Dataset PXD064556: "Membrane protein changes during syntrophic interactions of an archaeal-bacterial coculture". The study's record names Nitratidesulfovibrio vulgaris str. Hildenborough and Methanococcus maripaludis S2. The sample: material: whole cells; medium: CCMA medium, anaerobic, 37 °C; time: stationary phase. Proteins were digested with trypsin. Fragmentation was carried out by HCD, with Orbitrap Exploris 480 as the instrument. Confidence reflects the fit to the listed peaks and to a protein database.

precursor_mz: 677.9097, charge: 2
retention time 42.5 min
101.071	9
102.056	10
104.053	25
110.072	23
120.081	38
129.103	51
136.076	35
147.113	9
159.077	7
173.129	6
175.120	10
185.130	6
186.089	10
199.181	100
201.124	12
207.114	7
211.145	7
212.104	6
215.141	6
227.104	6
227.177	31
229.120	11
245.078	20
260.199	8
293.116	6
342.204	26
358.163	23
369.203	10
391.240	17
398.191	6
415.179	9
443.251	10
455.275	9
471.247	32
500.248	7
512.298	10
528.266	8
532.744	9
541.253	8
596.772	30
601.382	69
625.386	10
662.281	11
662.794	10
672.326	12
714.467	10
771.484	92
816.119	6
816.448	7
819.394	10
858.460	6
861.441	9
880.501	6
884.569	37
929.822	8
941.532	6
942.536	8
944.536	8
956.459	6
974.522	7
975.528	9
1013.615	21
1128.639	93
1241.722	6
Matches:
  LIDEIGLPIMLK - 99%
Elemental formula: C63H111N13O17S
Calculated monoisotopic mass: 1353.7942 Da
Backbone bonds with an ion: 10 of 11
Organism: Nitratidesulfovibrio vulgaris
Neutral mass: 1353.805 Da
Residues whose order the peaks leave open: P8-I9
Fragment annotation: 199.181 (a2), 1128.639 (y10), 771.484 (y7), 601.382 (y5), 129.103 (y1-18), 884.569 (y8), 471.247 (b4), 227.177 (b2), 342.204 (b3), 104.053 (M immonium), 358.163 (internal IDE), 1013.615 (y9), 245.078 (internal DE), 391.240 (y3), 201.124 (internal ID-28), 229.120 (internal ID), 443.251 (a4), 714.467 (y6), 102.056 (E immonium), 147.113 (y1), 260.199 (y2), 211.145 (internal LP), 1241.722 (y11)